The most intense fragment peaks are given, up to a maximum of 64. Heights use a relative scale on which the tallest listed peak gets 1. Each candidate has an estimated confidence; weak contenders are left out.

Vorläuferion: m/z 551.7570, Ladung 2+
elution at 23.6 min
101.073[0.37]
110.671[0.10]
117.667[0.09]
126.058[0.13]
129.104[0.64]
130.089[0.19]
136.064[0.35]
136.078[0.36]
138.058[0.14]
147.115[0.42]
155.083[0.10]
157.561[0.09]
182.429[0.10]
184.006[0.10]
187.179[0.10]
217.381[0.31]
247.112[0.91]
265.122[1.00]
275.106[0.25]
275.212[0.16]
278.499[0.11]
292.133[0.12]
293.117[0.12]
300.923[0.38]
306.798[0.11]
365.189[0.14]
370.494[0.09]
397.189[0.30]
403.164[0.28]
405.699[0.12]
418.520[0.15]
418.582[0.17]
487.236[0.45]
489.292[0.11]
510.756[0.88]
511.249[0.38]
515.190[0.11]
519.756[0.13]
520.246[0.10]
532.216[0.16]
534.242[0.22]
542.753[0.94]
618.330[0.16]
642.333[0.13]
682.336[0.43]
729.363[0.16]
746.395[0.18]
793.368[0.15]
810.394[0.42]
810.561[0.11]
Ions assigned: 147.115 y1 +K, 275.212 y2 +K, 682.336 y5 +EM(ox)M, 810.394 y6 +Q, 405.699 y6²⁺, 487.236 y7²⁺ +Y, 293.117 b2 +EY, 129.104 y1-H2O, 130.089 y1-NH3, 489.292 y4-CH4SO, 746.395 y6-CH4SO, 793.368 y6-NH3, 397.189 y6-NH3²⁺, 275.106 b2-H2O, 403.164 b3-H2O, 532.216 b4-H2O, 265.122 a2, 519.756 precursor-CH4SO²⁺, 542.753 precursor-H2O²⁺, 292.133 int. YQ, 101.073 imm(Q), 136.078 imm(Y)
Proposed sequence: EYQEM(ox)MKK - weak, 50% / EYQEMM(ox)KK - weak, 45%
From protein: Extracellular electron transfer flavoprotein PplA (pplA, A0AAW9K6Z1); Protein positions: 236-243; Species: Carnobacterium maltaromaticum

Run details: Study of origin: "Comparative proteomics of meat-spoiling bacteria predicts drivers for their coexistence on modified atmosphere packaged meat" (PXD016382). Conditions of this sample: material: bacterial cells; medium: meat simulation medium; time: exponential growth phase. Protein cleavage by trypsin. Run on Q Exactive HF-X, fragmented with HCD.